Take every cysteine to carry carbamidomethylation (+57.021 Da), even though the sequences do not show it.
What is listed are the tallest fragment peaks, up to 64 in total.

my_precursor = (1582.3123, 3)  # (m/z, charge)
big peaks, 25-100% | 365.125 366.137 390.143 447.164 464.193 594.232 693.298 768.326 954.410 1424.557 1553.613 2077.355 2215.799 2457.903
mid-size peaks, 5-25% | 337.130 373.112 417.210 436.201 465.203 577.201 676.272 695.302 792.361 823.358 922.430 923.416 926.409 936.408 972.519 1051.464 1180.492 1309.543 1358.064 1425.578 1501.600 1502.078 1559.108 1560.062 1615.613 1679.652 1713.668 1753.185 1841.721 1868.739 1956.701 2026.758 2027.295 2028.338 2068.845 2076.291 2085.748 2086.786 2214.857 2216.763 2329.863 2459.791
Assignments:
365.125 int FGC
373.112 y3-NH3
390.143 y3
447.164 y4
464.193 int VFGC
577.201 y5-NH3
594.232 y5
676.272 y6-NH3
693.298 y6
768.326 b6
792.361 y7
923.416 y8
926.409 a7
936.408 b7-H2O
954.410 b7
1051.464 b8
1180.492 b9
1309.543 b10
1424.557 b11
1501.600 b23^2
1553.613 b12
1559.108 b24^2
1615.613 b25^2
1679.652 b27^2
1713.668 b13
1753.185 b28^2
1841.721 b14
1956.701 b15
2085.748 b16
2214.857 b17
2457.903 b19
Candidates:
- DTWVEHWPEEDECQDEENQ[Deamidated]KQCQDLGAFTESMVVFGCPN (0.25)
- DTWVEHWPEEDECQDEEN[Deamidated]QKQCQDLGAFTESMVVFGCPN (0.25)
- DTWVEHWPEEDECQ[Deamidated]DEENQKQCQDLGAFTESMVVFGCPN (0.25)
- DTWVEHWPEEDECQDEENQKQCQ[Deamidated]DLGAFTESMVVFGCPN (0.10)
Source protein: Complement C3 (C3, P01024); Protein positions: 1625-1663; Species: Homo sapiens; Observed mass: 4743.915 Da

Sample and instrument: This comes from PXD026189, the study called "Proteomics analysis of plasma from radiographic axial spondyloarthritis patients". Species sampled: Homo sapiens. Plasma proteomics of biologic-naive axial spondyloarthritis patients before and during treatment with the TNF inhibitor adalimumab, sampled at baseline, day 3-5, week 2 and week 14. Patients were classified as responders or non-responders by ASAS20 at week 14 to find markers of treatment effect and response. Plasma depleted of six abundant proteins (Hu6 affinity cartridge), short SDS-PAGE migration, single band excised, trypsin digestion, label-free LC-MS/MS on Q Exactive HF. Experimental condition: material: depleted plasma; treatment: adalimumab; clinical group: axial spondyloarthritis, non-responder. The digest was prepared with trypsin. What were the spectra measured on? Q Exactive HF.